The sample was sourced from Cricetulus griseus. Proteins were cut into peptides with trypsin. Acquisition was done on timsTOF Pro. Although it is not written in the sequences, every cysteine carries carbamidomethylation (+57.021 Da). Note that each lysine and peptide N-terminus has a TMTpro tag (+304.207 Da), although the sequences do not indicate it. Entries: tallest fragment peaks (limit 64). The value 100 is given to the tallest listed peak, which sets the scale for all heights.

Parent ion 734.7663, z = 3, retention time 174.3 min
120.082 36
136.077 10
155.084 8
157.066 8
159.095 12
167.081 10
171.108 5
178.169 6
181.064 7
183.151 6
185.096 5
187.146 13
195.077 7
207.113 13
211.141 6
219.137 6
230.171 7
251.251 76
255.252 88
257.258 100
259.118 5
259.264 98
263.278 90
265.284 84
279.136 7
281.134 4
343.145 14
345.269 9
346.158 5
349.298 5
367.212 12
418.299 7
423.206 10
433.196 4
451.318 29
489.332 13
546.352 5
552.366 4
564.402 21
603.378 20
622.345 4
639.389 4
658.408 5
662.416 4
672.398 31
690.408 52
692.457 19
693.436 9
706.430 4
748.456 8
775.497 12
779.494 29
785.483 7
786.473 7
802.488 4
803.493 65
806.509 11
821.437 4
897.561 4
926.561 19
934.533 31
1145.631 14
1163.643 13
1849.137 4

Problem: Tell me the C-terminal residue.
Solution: K (lysine).

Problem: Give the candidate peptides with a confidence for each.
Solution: LANSIMQTLFSQLK
Conf.: near certain

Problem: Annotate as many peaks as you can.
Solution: 120.082: F immonium, 418.299: b1, 451.318: y1, 489.332: b2, 564.402: y2, 603.378: b3, 662.416: a4, 672.398: b4-H2O, 690.408: b4, 692.457: y3, 775.497: a5, 779.494: y4, 785.483: b5-H2O, 786.473: b5-NH3, 803.493: b5, 926.561: y5, 934.533: b6, 1145.631: b8-H2O, 1163.643: b8

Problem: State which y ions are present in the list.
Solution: y1, y2, y3, y4 and y5.